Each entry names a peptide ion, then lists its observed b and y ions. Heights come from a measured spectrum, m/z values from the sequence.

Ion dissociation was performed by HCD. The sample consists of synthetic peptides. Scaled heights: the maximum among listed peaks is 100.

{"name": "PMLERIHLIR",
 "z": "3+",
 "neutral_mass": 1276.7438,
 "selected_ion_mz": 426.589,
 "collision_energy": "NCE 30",
 "ions": [[175.119, 20, "y1"], [229.101, 6, "b2"], [288.203, 4, "y2"], [401.287, 1, "y3"], [404.269, 7, "y6(2+)"], [468.791, 7, "y7(2+)"], [525.333, 53, "y8(2+)"], [538.346, 4, "y4"], [590.853, 100, "y9(2+)"], [651.430, 2, "y5"]]}

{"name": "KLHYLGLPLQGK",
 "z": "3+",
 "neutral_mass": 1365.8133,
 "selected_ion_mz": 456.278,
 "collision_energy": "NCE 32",
 "ions": [[147.113, 3, "y1"], [190.126, 1, "b3(2+)"], [204.134, 11, "y2"], [242.186, 2, "b2"], [271.668, 52, "y5(2+)"], [328.200, 4, "b5(2+)"], [332.193, 26, "y3"], [356.711, 11, "b6(2+)"], [379.245, 13, "b3"], [413.253, 13, "b7(2+)"], [445.277, 25, "y4"], [461.779, 2, "b8(2+)"], [518.321, 1, "b9(2+)"], [542.330, 100, "y5"], [563.324, 1, "y10(2+)"], [655.393, 5, "b5"], [655.414, 5, "y6"], [712.414, 34, "b6"], [712.435, 34, "y7"], [825.498, 10, "b7"], [825.519, 10, "y8"], [988.583, 1, "y9"], [1035.635, 1, "b9"]]}

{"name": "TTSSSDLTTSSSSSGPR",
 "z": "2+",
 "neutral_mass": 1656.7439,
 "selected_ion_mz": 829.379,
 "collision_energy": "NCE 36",
 "ions": [[203.103, 19, "b2"], [272.172, 5, "y2"], [290.135, 2, "b3"], [329.193, 7, "y3"], [416.225, 6, "y4"], [503.257, 9, "y5"], [579.226, 5, "b6"], [590.289, 12, "y6"], [677.321, 24, "y7"], [692.310, 2, "b7"], [728.332, 1, "y15(2+)"], [764.353, 43, "y8"], [865.401, 73, "y9"], [966.449, 100, "y10"], [1079.533, 40, "y11"], [1194.560, 25, "y12"], [1281.592, 21, "y13"], [1368.624, 14, "y14"], [1455.656, 18, "y15"]]}

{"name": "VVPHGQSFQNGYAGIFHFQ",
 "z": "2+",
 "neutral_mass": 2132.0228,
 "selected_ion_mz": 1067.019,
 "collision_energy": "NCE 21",
 "ions": [[431.204, 5, "y3"], [433.256, 4, "b4"], [490.277, 2, "b5"], [578.272, 5, "y4"], [618.336, 4, "b6"], [748.378, 4, "y6"], [819.415, 3, "y7"], [919.424, 2, "y16(2+)"], [920.450, 6, "b17(2+)"], [967.950, 100, "y17(2+)"], [980.495, 2, "b9"], [982.478, 1, "y8"], [993.984, 11, "b18(2+)"], [1017.484, 1, "y18(2+)"], [1039.500, 13, "y9"], [1153.542, 2, "y10"], [1314.623, 2, "b12"], [1385.660, 3, "b13"], [1428.670, 2, "y12"], [1515.702, 3, "y13"], [1555.765, 2, "b15"], [1700.782, 2, "y15"], [1702.834, 2, "b16"]]}

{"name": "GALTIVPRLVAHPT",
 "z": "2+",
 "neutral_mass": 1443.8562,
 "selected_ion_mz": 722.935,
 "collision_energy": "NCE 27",
 "ions": [[120.066, 1, "y1"], [129.066, 1, "b2"], [217.118, 100, "y2"], [242.150, 6, "b3"], [343.198, 12, "b4"], [354.177, 8, "y3"], [425.214, 3, "y4"], [445.764, 1, "y8(2+)"], [456.282, 6, "b5"], [461.298, 1, "b9(2+)"], [495.298, 2, "y9(2+)"], [510.832, 1, "b10(2+)"], [524.283, 2, "y5"], [546.350, 2, "b11(2+)"], [551.840, 3, "y10(2+)"], [555.350, 3, "b6"], [602.364, 8, "y11(2+)"], [614.880, 40, "b12(2+)"], [658.906, 5, "y12(2+)"], [663.406, 4, "b13(2+)"], [694.425, 1, "y13(2+)"], [793.468, 1, "y7"], [808.504, 1, "b8"], [890.521, 23, "y8"], [921.588, 1, "b9"], [989.589, 13, "y9"], [1020.656, 5, "b10"], [1091.693, 29, "b11"], [1102.673, 7, "y10"], [1203.721, 5, "y11"], [1228.752, 55, "b12"]]}